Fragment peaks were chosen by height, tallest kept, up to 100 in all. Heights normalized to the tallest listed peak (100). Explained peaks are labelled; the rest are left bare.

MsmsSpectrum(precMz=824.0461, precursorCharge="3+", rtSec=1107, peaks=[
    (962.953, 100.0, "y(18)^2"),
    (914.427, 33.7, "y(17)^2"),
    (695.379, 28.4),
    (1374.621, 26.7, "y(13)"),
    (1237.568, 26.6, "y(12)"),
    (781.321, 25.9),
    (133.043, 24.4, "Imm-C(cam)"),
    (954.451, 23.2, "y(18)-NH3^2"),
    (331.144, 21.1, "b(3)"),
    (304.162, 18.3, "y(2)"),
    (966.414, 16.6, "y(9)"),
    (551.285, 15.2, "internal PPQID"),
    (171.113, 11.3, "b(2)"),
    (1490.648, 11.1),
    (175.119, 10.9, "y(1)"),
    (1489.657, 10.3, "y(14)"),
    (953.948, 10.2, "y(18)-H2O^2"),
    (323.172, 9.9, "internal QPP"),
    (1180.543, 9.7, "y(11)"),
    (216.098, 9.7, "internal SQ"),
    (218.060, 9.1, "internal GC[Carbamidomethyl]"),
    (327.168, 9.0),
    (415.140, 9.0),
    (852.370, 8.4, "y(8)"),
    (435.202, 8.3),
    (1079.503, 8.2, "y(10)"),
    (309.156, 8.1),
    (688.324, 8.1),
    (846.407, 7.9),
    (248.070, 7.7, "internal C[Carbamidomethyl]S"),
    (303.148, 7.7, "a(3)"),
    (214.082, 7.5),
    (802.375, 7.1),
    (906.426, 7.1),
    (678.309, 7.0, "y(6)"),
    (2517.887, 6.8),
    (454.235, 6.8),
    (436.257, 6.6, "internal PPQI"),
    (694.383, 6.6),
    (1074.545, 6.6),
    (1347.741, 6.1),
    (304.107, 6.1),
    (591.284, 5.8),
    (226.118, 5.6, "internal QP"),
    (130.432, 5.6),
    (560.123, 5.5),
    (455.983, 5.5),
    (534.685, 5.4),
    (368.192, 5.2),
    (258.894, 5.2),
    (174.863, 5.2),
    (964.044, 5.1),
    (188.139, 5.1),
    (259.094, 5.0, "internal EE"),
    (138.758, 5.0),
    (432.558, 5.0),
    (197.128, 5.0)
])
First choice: IGC[Carbamidomethyl]SQPPQIDHGTINSSSSAEER (confidence 0.99)
Molecular formula: C99H160N32O40S | Mass error: -1.0 ppm | Cleavages seen: 14 of 22 | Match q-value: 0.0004 | Residues whose order the peaks leave open: I1-G2, S4-Q5, P7-I9, S18-E21

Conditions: The digesting enzyme was trypsin. The mass spectrometer was Q Exactive.